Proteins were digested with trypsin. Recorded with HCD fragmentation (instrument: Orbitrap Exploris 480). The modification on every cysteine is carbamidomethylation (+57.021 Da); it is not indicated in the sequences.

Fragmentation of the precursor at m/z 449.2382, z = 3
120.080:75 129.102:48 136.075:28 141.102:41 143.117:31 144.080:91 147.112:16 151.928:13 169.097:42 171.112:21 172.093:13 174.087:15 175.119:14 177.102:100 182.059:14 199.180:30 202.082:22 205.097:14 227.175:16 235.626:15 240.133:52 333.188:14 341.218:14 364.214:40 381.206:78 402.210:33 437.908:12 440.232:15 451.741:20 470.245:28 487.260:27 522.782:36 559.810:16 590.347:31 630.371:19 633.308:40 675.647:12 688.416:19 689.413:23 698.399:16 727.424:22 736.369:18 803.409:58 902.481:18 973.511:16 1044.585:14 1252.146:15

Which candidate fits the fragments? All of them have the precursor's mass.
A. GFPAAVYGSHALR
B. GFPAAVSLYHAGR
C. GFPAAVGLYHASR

C: GFPAAVGLYHASR. Matched ions (b and y): 9 for A, 10 for B and 13 for C.

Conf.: 99%
What each peak is:
m/z 177.10: a2
m/z 381.21: y11+++
m/z 120.08: imm. F
m/z 803.41: y7
m/z 240.13: int PAA
m/z 633.31: y5
m/z 522.78: y10++
m/z 402.21: y7++
m/z 470.25: y4
m/z 136.08: imm. Y
m/z 487.26: y9++
m/z 451.74: y8++
m/z 902.48: y8
m/z 973.51: y9
m/z 235.63: y4++
m/z 205.10: b2
m/z 333.19: y3
m/z 341.22: int AVGL
m/z 175.12: y1